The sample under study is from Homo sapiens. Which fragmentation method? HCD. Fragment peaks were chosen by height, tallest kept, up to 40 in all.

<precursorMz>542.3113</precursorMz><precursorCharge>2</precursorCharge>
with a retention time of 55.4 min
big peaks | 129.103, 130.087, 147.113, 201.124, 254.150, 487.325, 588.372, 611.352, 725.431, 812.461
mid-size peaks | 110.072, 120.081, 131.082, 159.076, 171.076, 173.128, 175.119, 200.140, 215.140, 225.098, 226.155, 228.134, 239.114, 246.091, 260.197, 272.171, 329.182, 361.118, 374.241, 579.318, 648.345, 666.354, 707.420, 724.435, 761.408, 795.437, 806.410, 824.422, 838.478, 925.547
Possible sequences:
1. GTLSHTLNIK (high, 99%)
Theoretical neutral mass: 1082.6084 Da
Mass error: -0.3 ppm
Cleavages seen: 8 of 9
Species: Homo sapiens
Precursor neutral mass: 1082.608 Da
Assigned peaks: 201.124 (internal LS), 812.461 (y_7), 588.372 (y_5), 129.103 (y_1-H2O), 147.113 (y_1), 130.087 (y_1-NH3), 725.431 (y_6), 254.150 (b_3-H2O), 487.325 (y_4), 260.197 (y_2), 374.241 (y_3), 110.072 (imm(H)), 225.098 (internal SH), 806.410 (b_8-H2O), 159.076 (b_2), 707.420 (y_6-H2O), 824.422 (b_8), 228.134 (internal LN), 329.182 (internal TLN), 925.547 (y_8), 131.082 (a_2), 215.140 (internal TL), 795.437 (y_7-NH3), 239.114 (internal HT), 200.140 (internal LN-CO), 173.128 (internal LS-CO)